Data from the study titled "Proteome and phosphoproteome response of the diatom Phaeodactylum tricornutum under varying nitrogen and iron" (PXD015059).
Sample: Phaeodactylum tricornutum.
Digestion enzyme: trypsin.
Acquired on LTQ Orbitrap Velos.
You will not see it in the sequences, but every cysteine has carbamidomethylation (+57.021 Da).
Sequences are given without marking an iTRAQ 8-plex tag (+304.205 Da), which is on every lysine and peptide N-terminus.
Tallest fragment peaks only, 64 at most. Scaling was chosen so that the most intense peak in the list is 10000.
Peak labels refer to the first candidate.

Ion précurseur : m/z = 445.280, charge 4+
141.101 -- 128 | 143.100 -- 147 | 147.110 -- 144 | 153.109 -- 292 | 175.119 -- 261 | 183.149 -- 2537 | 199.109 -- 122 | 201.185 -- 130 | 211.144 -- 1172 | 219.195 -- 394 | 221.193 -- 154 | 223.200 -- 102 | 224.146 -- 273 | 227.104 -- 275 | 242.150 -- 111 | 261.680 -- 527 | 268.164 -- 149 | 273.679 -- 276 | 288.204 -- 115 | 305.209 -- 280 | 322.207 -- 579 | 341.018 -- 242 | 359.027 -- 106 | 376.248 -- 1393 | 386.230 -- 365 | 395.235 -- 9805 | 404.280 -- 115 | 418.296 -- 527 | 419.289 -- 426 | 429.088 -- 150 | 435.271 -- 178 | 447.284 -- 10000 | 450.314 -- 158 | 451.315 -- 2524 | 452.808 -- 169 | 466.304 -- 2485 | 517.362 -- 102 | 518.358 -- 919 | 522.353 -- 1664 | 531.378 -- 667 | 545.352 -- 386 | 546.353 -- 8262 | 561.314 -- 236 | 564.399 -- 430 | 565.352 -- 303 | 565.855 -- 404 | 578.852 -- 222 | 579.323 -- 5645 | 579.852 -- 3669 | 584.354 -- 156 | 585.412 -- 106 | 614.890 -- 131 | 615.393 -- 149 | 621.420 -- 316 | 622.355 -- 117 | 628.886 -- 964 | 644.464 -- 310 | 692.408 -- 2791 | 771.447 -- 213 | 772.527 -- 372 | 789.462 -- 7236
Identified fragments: y1 (451.315), b5^2 (466.304), y2 (522.353), b8^2 (628.886), b1 (418.296), y2^2 (261.680), y3 (621.420), tag ion (305.209)
Putative peptide: LRLPFPEVAK, probability 90%
Calculated monoisotopic mass: 1777.1075 Da
Matched intensity: 13%
Taxon: Phaeodactylum tricornutum
Residues the ladder does not order: R2-F5, P6-E7